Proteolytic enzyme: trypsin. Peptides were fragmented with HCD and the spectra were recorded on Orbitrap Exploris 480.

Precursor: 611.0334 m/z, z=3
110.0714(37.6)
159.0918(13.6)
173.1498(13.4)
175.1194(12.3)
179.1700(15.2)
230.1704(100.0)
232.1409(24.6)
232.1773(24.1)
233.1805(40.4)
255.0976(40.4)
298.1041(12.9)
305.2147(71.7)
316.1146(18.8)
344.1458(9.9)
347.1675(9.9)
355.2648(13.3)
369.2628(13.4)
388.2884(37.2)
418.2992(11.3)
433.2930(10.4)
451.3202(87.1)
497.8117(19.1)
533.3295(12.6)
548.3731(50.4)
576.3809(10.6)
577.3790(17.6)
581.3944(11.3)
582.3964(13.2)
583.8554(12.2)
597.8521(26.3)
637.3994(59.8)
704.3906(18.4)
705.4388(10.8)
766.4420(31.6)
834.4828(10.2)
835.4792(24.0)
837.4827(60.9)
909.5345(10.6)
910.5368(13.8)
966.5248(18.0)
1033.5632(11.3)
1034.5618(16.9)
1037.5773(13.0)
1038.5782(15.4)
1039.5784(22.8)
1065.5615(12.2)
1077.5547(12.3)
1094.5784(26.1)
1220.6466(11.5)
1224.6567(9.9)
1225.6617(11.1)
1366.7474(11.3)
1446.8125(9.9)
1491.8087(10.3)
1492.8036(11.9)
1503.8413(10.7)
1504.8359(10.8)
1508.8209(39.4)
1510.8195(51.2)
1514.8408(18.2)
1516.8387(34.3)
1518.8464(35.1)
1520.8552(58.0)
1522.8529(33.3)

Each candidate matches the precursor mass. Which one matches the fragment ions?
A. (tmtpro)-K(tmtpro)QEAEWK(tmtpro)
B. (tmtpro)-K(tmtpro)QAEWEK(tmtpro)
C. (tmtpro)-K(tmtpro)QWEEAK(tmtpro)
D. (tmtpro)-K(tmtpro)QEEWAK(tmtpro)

Answer: A
Matched b and y fragment ions: 11 for A, 7 for B, 5 for C and 7 for D.

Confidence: 99%
Matched peaks:
y1 451.3202
y2 637.3994
y3 766.4420
y4 837.4827
y5 966.5248
y6 1094.5784
b1++ 369.2628
b2++ 433.2930
b3++ 497.8117
b4++ 533.3295
b5++ 597.8521
y6-NH3 1077.5547
imm. W 159.0918
whole tag 305.2147